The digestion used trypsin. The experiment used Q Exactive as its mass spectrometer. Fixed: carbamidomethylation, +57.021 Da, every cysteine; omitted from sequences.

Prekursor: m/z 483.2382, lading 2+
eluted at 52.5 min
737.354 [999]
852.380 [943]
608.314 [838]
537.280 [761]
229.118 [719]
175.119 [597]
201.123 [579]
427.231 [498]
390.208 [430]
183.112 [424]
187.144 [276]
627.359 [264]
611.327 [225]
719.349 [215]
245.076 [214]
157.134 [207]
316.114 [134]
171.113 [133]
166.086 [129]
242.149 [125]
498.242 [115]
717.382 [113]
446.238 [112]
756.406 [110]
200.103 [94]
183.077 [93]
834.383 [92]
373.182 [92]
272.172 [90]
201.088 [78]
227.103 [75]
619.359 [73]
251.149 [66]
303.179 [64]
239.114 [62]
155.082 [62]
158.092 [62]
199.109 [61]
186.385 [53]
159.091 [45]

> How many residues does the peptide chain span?
8 residues.

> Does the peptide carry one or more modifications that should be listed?
Negative.

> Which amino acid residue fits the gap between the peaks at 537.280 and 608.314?
Between the peaks lies a gap of 71.034, matching alanine (A), for which the residue mass is 71.037.

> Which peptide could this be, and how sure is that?
LDEAFSQR (firm)

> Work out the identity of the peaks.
{"y1-NH3": 158.092, "y1": 175.119, "int. EA-H2O": 183.077, "int. EA": 201.088, "a2": 201.123, "b2": 229.118, "int. DE": 245.076, "y2": 303.179, "int. DEA": 316.114, "y3-NH3": 373.182, "y3": 390.208, "y4": 537.280, "y5": 608.314, "y6-H2O": 719.349, "y6": 737.354, "y7-H2O": 834.383, "y7": 852.380}

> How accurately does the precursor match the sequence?
+0.5 ppm, based on a calculated m/z of 483.2380.

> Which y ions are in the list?
y1, y2, y3, y4, y5, y6 and y7.